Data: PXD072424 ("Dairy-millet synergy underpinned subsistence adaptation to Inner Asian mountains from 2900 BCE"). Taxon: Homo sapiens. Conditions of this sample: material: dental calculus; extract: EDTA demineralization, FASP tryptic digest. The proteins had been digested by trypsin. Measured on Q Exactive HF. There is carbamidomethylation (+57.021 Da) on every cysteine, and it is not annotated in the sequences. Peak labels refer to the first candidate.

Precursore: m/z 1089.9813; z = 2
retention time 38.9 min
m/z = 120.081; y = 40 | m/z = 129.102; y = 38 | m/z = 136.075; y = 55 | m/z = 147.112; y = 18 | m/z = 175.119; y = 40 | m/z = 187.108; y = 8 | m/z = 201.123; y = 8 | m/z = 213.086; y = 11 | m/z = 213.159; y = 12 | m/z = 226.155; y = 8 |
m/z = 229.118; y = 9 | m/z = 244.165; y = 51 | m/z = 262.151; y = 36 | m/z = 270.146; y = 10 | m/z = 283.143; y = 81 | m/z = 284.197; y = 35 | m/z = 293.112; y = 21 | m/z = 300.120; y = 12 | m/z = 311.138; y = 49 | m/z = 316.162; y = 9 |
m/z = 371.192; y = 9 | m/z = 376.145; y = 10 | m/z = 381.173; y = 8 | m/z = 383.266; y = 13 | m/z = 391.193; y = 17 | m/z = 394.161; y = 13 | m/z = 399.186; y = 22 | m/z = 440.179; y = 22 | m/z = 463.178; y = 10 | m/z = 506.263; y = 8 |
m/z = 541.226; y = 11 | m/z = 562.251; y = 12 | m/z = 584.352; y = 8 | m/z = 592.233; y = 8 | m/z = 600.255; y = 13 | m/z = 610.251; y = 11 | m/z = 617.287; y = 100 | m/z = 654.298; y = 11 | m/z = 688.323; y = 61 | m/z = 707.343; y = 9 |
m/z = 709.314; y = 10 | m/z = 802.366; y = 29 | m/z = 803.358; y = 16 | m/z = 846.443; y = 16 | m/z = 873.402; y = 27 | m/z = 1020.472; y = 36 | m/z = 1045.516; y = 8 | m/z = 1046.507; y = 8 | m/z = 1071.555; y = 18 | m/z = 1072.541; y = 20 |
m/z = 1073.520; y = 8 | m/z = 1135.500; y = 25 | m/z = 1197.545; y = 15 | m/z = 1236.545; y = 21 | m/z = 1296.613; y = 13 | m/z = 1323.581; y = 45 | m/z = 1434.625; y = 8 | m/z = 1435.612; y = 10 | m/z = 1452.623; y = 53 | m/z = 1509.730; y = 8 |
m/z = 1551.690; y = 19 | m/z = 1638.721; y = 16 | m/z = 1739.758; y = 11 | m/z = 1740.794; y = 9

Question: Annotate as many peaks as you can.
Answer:
imm. F: 120.08
imm. Y: 136.08
y1: 175.12
internal-SV: 187.11
internal-VE-28: 201.12
internal-VE: 229.12
y2: 262.15
a2: 283.14
internal-YQ(+0.98): 293.11
b2: 311.14
y3: 391.19
internal-YQ(+0.98)T: 394.16
b3: 440.18
b4: 541.23
y5-17: 600.26
b5-18: 610.25
y5: 617.29
y6: 688.32
b6-18: 709.31
y7: 802.37
y8: 873.40
y9: 1020.47
y10: 1135.50
y11: 1236.55
y12: 1323.58
y13: 1452.62
y14: 1551.69
y15: 1638.72
y16: 1739.76

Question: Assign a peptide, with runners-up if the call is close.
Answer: FYQ(+0.98)TSVESTDFANAPEESR
Estimated probability: 0.99

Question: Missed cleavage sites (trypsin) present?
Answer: The peptide contains none.